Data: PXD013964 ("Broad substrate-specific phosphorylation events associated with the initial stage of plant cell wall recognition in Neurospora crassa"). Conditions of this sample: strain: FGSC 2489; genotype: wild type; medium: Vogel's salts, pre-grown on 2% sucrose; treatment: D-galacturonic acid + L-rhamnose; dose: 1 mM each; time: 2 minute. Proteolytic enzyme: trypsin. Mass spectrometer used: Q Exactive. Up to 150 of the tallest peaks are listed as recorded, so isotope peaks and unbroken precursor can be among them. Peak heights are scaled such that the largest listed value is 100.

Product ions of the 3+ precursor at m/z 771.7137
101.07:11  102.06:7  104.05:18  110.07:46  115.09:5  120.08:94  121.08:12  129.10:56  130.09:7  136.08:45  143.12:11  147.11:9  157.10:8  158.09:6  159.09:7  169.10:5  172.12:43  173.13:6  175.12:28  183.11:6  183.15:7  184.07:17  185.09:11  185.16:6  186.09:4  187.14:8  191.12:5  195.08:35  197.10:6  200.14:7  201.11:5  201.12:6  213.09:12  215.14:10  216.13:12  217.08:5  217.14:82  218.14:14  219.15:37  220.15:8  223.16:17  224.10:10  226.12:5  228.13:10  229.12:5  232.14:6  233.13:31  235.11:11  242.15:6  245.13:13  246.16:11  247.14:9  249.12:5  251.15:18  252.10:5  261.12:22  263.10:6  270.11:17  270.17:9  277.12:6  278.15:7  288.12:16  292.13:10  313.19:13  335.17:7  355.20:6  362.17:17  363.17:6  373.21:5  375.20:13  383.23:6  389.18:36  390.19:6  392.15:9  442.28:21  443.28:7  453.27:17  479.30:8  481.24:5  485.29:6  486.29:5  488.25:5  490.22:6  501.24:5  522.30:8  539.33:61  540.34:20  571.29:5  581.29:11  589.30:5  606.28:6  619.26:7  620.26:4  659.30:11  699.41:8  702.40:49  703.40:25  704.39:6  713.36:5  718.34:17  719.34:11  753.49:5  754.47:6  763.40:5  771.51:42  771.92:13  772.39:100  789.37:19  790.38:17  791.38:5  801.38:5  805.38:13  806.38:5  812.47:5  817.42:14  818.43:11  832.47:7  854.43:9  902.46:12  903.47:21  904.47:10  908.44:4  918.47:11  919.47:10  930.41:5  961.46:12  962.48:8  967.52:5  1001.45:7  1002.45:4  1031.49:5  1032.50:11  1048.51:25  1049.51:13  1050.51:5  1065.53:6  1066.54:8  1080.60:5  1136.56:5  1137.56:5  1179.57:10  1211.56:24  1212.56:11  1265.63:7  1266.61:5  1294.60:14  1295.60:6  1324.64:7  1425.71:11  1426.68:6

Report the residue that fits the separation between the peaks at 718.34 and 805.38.
Peak-to-peak difference 87.04; matches serine (S), residue mass 87.03.

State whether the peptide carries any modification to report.
No, none to report.

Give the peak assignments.
101.07	imm(Q)
102.06	a1
104.05	imm(M)
110.07	imm(H)
120.08	imm(F)
121.08	imm(F) isotope
136.08	imm(Y)
158.09	y1-NH3
175.12	y1
213.09	b2-H2O
270.11	b3-H2O
288.12	b3
389.18	int(PYQ)
481.24	y9++
488.25	int(PYQV)
581.29	y5
606.28	y11++
713.36	y13++
718.34	y6
789.37	b7
790.38	b7 isotope
791.38	b7 2nd isotope
805.38	y7
806.38	y7 isotope
908.44	y16++
961.46	y9
1048.51	y10
1049.51	y10 isotope
1050.51	y10 2nd isotope
1211.56	y11
1212.56	y11 isotope
1265.63	b11
1324.64	y12
1425.71	y13

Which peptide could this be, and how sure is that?
  ETGLPYQVTLYSGVSHGFAMR - 0.99

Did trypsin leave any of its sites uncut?
No missed cleavages.

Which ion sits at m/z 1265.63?
Identity of m/z 1265.63: b11 - the first 11 residues (ETGLPYQVTLY), charge 1+.

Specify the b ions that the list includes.
b3, b7 and b11.